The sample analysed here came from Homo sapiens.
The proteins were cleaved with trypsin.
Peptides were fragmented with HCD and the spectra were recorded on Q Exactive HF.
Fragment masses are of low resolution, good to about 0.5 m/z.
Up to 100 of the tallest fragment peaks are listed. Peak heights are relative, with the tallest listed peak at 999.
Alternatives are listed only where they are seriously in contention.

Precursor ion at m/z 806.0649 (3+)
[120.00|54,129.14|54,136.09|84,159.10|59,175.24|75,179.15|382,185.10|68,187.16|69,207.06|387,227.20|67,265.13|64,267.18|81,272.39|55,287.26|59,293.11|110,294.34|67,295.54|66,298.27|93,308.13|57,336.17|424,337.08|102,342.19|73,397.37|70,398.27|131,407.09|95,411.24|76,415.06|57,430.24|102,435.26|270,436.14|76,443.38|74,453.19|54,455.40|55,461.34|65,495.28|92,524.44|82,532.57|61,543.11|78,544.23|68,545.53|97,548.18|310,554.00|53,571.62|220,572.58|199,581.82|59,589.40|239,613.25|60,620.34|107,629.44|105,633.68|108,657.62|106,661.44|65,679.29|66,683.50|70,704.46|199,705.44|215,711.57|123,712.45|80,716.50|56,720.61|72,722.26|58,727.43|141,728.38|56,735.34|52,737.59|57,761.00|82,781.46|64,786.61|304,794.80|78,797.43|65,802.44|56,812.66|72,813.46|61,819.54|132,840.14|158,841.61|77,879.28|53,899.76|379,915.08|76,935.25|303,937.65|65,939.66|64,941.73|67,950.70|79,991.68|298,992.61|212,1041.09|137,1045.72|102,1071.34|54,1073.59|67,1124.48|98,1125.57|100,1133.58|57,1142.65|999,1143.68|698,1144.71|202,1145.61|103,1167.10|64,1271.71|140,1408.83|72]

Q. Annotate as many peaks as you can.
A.
175.24: y1+ +R
461.34: y4+ +ASQ
589.40: y5+ +K
704.46: y6+ +D
819.54: y7+ +D
1142.65: y10+ +PPE
1271.71: y11+ +E
1408.83: y12+ +H
786.61: y13++ +Y
899.76: y15++ +LL
935.25: y16++ +A
991.68: y17++ +L
1041.09: y18++ +V
207.06: b1+ +[+43.0058]-Y
336.17: b2+ +E
435.26: b3+ +V
548.18: b4+ +L
443.38: y4-H2O+
802.44: y7-NH3+
1125.57: y10-NH3+
179.15: a1+
308.13: a2+
136.09: immonium Y
436.14: b3+ isotope
1143.68: y10+ isotope

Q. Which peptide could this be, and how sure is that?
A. [+43.0058]-YEVLALLYHEPPEDDKASQR, fairly confident

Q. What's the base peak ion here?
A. The peak at m/z 1142.65 is the ion y10+, which here means the last 10 residues (PPEDDKASQR), charge 1+.

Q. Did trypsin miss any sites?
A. 1, C-terminal to K16.

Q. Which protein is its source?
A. Calsequestrin-1 (CASQ1, P31415), residues 64 to 83.